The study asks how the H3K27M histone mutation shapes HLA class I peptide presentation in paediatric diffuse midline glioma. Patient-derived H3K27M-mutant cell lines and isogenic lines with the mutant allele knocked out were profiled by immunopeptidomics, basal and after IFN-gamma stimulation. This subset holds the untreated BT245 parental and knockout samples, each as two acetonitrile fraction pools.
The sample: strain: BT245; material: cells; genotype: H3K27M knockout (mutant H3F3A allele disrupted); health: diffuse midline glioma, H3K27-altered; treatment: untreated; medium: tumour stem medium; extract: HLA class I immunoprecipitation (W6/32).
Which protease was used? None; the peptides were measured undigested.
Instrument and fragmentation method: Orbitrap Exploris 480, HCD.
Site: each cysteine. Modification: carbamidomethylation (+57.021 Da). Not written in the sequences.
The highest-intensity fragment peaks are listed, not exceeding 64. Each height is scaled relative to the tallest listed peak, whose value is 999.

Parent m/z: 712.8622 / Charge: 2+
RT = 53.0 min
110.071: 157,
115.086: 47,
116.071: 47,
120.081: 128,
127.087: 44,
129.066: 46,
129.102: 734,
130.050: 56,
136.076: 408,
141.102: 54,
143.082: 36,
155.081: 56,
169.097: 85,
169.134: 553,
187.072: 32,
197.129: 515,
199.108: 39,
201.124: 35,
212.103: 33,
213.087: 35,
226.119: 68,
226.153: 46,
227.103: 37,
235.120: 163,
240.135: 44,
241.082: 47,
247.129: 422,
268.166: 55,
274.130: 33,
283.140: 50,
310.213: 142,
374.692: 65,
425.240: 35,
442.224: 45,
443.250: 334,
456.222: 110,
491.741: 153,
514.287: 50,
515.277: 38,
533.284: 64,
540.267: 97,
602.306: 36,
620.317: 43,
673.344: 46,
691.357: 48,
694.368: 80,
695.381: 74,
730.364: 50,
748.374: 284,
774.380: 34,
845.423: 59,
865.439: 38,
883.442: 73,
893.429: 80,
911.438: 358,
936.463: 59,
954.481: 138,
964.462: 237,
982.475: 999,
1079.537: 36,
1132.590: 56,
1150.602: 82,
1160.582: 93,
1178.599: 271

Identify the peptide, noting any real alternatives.
HPGQISAGYAPVLD
Confidence: 99%

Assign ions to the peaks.
110.071 Imm-H; 127.087 int PG-CO; 129.066 int AG; 136.076 Imm-Y; 141.102 int AP-CO; 155.081 int PG; 169.097 int AP; 169.134 int PV-CO; 197.129 int PV; 201.124 int IS; 235.120 b2; 247.129 y2; 268.166 int APV; 274.130 b3-H2O; 283.140 int PGQ; 310.213 int PVL; 374.692 b8²⁺; 425.240 y4-H2O; 443.250 y4; 456.222 b9²⁺; 491.741 b10²⁺; 514.287 y5; 515.277 b5-H2O; 533.284 b5; 540.267 b11²⁺; 602.306 b6-H2O; 620.317 b6; 673.344 b7-H2O; 691.357 b7; 730.364 b8-H2O; 748.374 b8; 883.442 a9; 893.429 b9-H2O; 911.438 b9; 954.481 a10; 964.462 b10-H2O; 982.475 b10; 1079.537 b11; 1150.602 a12; 1160.582 b12-H2O; 1178.599 b12

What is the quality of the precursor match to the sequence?
The error is +0.2 ppm relative to the theoretical m/z of 712.8621.

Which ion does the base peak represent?
The ion b10 gives the peak at m/z 982.475; it corresponds to the first 10 residues (HPGQISAGYA), charge 1+.